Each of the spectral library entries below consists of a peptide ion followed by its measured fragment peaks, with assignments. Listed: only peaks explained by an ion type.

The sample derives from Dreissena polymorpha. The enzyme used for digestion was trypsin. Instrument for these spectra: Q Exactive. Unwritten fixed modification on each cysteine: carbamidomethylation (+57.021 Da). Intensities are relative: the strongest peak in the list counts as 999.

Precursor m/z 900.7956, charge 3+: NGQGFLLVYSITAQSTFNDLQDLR
• 185.166 (74) [int(LV-CO)]
• 187.144 (77) [int(IT-CO)]
• 200.102 (73) [int(AQ)]
• 201.123 (135) [int(SI)]
• 213.159 (78) [int(LV)]
• 215.139 (100) [int(IT)]
• 227.175 (95) [int(LL)]
• 229.117 (97) [int(DL)]
• 243.109 (111) [int(GQG)]
• 244.091 (75) [int(QD)]
• 263.137 (95) [int(VY)]
• 288.202 (999) [y2]
• 300.130 (225) [b3]
• 403.229 (116) [y3]
• 531.287 (245) [y4]
• 600.285 (105) [b6-NH3]
• 644.374 (386) [y5]
• 713.365 (227) [b7-NH3]
• 759.401 (111) [y6]
• 812.435 (113) [b8-NH3]
• 829.453 (81) [b8]
• 856.427 (87) [y7-NH3]
• 873.444 (426) [y7]
• 1020.512 (550) [y8]
• 1061.544 (83) [b10-H2O]
• 1121.555 (576) [y9]
• 1190.563 (98) [y10-H2O]
• 1208.589 (767) [y10]
• 1318.642 (114) [y11-H2O]
• 1336.644 (205) [y11]
• 1337.644 (220) [y11 isotope]
• 1407.672 (254) [y12]
• 1508.745 (199) [y13]
Posterior probability: 99%

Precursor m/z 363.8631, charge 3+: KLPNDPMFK
• 84.081 (629) [imm. K-NH3]
• 86.097 (618) [imm. L/I]
• 87.056 (161) [imm. N]
• 88.040 (330) [imm. D]
• 101.108 (54) [a1]
• 104.053 (101) [imm. M]
• 120.081 (336) [imm. F]
• 129.102 (999) [y1-H2O]
• 130.087 (225) [y1-NH3]
• 147.113 (422) [y1]
• 224.176 (85) [b2-H2O]
• 225.159 (37) [b2-NH3]
• 242.186 (115) [b2]
• 251.122 (111) [y6^3]
• 261.641 (181) [y4^2]
• 276.171 (81) [y2-H2O]
• 294.181 (396) [y2]
• 322.213 (41) [b3-NH3]
• 327.130 (282) [int(PND)]
• 339.239 (43) [b3]
• 376.169 (66) [int(PMF)]
• 425.222 (203) [y3]
• 436.258 (82) [b4-NH3]
• 440.217 (20) [int(LPND)]
• 453.279 (70) [b4]
• 522.276 (225) [y4]
• 551.286 (64) [b5-NH3]
• 568.310 (33) [b5]
Posterior probability: 99%

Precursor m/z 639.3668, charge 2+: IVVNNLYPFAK
• 120.081 (853) [imm. F]
• 129.102 (641) [y1-H2O]
• 130.087 (270) [y1-NH3]
• 136.076 (448) [imm. Y]
• 147.113 (374) [y1]
• 171.149 (115) [int(VV-CO)]
• 185.165 (915) [a2]
• 199.145 (78) [int(VV)]
• 200.141 (80) [y2-H2O]
• 201.123 (196) [y2-NH3]
• 213.160 (662) [b2]
• 214.118 (132) [int(VN)]
• 218.150 (155) [y2]
• 229.094 (98) [int(NN)]
• 245.129 (125) [int(PF)]
• 316.165 (148) [int(PFA)]
• 328.161 (98) [int(VNN)]
• 342.176 (172) [int(NNL)]
• 462.271 (999) [y4]
• 625.333 (263) [y5]
• 852.458 (122) [y7]
• 966.502 (177) [y8]
Posterior probability: 99%

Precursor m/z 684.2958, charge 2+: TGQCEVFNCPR
• 101.071 (505) [imm. Q]
• 112.087 (23) [imm. R-NH3]
• 120.081 (52) [imm. F]
• 131.081 (82) [a2]
• 133.043 (81) [imm. C(cam)]
• 158.092 (23) [y1-NH3]
• 159.076 (246) [b2]
• 175.119 (148) [y1]
• 186.087 (92) [int(GQ)]
• 255.145 (119) [y2-NH3]
• 262.085 (49) [int(CE-CO)]
• 269.124 (61) [b3-H2O]
• 272.069 (117) [int(CE-H2O)]
• 272.171 (285) [y2]
• 287.135 (225) [b3]
• 289.095 (42) [int(QC)]
• 290.080 (161) [int(CE)]
• 346.117 (22) [int(GQC)]
• 389.147 (111) [int(CEV)]
• 415.173 (67) [y3-NH3]
• 432.201 (187) [y3]
• 447.164 (62) [b4]
• 529.213 (55) [y4-NH3]
• 546.245 (391) [y4]
• 596.255 (198) [y9-H2O^2]
• 676.286 (73) [y5-NH3]
• 693.313 (999) [y5]
• 792.381 (715) [y6]
• 903.411 (61) [y7-H2O]
• 921.425 (521) [y7]
• 1064.430 (57) [y8-NH3]
• 1081.454 (781) [y8]
• 1192.479 (49) [y9-NH3]
Posterior probability: 99%

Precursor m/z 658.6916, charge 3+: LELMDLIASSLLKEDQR
• 175.120 (125) [y1]
• 199.181 (85) [int(LI-CO)]
• 201.123 (123) [int(SL)]
• 215.139 (878) [a2]
• 217.137 (221) [int(LM-CO)]
• 227.175 (64) [int(LI)]
• 229.118 (132) [int(DL)]
• 243.134 (999) [b2]
• 245.132 (83) [int(LM)]
• 247.075 (156) [int(MD)]
• 285.166 (31) [y2-H2O]
• 286.150 (35) [y2-NH3]
• 303.178 (884) [y2]
• 342.201 (137) [int(DLI)]
• 356.219 (123) [b3]
• 360.159 (560) [int(LMD)]
• 413.239 (24) [int(DLIA)]
• 418.203 (86) [y3]
• 473.244 (118) [int(LMDL)]
• 489.201 (22) [int(ELMD)]
• 538.292 (28) [y9^2]
• 547.250 (107) [y4]
• 573.816 (123) [y10^2]
• 630.349 (152) [y11^2]
• 675.343 (229) [y5]
• 686.888 (67) [y12^2]
• 744.410 (169) [y13^2]
• 788.428 (226) [y6]
• 809.928 (105) [y14^2]
• 810.430 (147) [y14^2 isotope]
• 866.472 (131) [y15^2]
• 901.513 (133) [y7]
• 988.538 (196) [y8]
• 1058.550 (23) [y9-NH3]
• 1075.576 (463) [y9]
• 1128.602 (28) [y10-H2O]
• 1146.610 (749) [y10]
• 1259.694 (258) [y11]
• 1372.782 (23) [y12]
• 1487.808 (33) [y13]
Posterior probability: 99%